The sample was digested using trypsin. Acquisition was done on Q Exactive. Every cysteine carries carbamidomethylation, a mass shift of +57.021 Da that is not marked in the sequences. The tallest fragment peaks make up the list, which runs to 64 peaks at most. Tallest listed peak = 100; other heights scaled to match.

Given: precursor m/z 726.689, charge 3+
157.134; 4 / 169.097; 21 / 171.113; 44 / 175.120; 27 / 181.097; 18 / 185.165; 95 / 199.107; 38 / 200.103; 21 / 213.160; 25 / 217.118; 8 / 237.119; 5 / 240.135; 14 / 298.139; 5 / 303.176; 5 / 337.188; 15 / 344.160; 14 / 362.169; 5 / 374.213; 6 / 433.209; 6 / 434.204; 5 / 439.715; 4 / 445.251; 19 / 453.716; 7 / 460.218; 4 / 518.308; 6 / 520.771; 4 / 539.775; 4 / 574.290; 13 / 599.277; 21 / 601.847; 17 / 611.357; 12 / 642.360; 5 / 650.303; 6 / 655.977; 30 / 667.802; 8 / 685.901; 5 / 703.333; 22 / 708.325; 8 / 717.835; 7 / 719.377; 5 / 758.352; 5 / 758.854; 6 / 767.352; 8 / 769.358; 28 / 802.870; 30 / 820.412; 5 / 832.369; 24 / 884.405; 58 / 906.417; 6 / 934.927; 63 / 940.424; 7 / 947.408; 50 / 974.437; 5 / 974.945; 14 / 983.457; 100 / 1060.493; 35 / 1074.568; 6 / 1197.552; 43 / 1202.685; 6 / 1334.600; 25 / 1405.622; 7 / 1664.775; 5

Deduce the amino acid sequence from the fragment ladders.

Since the precursor at m/z 726.689 has charge 3+, its neutral mass is 2177.045 Da.

y series, reading in from the C-terminus, initial value water plus a proton (19.018):
y1 175.120: +156.102 = R
y2 303.176: +128.056 = Q
y3 374.213: +71.037 = A
y4 445.251: +71.038 = A
y5 574.290: +129.039 = E
y6 703.333: +129.043 = E
y7 832.369: +129.036 = E
y8 947.408: +115.039 = D
y9 1060.493: +113.085 = L/I
y10 1197.552: +137.059 = H
y11 1334.600: +137.048 = H
y12 1405.622: +71.022 = A
What is left from the last y ion to MH+: 772.43 = a stretch of undetermined residues

Reading, N- to C-terminus: [gap 772.43]AHHLDEEEAAQR (unresolved stretches are given as masses). Leu and Ile weigh the same, so both are written L.

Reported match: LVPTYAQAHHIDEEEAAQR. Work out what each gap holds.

LVPTYAQ accounts for the 772.43 gap (calc. 772.412).
Total: 2177.050 Da calculated, 2177.045 Da from the precursor.

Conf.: 99%
Annotation: PT-CO internal = 171.11, y1 = 175.12, PT-H2O internal = 181.10, a2 = 185.17, PT internal = 199.11, AQ internal = 200.10, b2 = 213.16, y2 = 303.18, PTY-H2O internal = 344.16, PTY internal = 362.17, y3 = 374.21, PTYA internal = 433.21, YAQA internal = 434.20, y4 = 445.25, y5 = 574.29, y10++ = 599.28, y11++ = 667.80, y6 = 703.33, y13-H2O++ = 758.35, y13-NH3++ = 758.85, y13++ = 767.35, y14++ = 802.87, y7 = 832.37, y15++ = 884.41, y16++ = 934.93, y8 = 947.41, y17-H2O++ = 974.44, y17-NH3++ = 974.95, y17++ = 983.46, y9 = 1060.49, y10 = 1197.55, y11 = 1334.60, y12 = 1405.62